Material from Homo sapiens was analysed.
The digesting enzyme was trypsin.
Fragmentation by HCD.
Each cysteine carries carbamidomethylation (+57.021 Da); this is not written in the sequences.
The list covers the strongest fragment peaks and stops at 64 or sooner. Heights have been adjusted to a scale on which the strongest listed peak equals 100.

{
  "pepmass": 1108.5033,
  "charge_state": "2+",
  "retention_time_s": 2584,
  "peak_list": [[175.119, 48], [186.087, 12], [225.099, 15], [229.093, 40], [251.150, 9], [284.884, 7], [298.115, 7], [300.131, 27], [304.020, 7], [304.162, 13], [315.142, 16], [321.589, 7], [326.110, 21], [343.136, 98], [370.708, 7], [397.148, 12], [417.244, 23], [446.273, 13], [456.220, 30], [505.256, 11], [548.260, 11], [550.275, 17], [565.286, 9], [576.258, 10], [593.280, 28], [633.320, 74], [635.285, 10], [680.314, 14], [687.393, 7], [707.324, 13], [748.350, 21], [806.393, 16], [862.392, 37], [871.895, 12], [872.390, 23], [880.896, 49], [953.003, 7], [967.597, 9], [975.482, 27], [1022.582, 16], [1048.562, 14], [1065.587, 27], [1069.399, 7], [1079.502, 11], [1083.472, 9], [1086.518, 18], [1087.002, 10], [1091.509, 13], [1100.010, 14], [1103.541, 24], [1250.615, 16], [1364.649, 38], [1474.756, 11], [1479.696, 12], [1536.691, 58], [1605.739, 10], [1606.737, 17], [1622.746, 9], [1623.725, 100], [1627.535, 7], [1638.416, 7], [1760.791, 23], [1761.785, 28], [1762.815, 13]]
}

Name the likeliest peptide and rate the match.
(+43.01)-ANNLHSGDNFQLNDSEIER, 99%

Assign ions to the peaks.
- 175.119: y1
- 304.162: y2
- 417.244: y3
- 633.320: y5
- 748.350: y6
- 862.392: y7
- 975.482: y8
- 1103.541: y9
- 1250.615: y10
- 1364.649: y11
- 1536.691: y13
- 1623.725: y14
- 1760.791: y15
- 880.896: y15^2
- 229.093: b2
- 343.136: b3
- 456.220: b4
- 593.280: b5
- 680.314: b6
- 1086.518: y9-17
- 1605.739: y14-18
- 871.895: y15-18^2
- 872.390: y15-17^2
- 326.110: b3-17
- 576.258: b5-17
- 315.142: a3
- 565.286: a5
- 225.099: int. HS
- 251.150: int. LH
- 397.148: int. HSGD
- 1606.737: y14-18 iso1
- 1761.785: y15 iso1

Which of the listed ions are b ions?
b2, b3, b4, b5 and b6.

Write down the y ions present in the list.
y1, y2, y3, y5, y6, y7, y8, y9, y10, y11, y13, y14 and y15.

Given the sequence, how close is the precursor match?
Error in ppm: +1.4 (calculated m/z 1108.5018).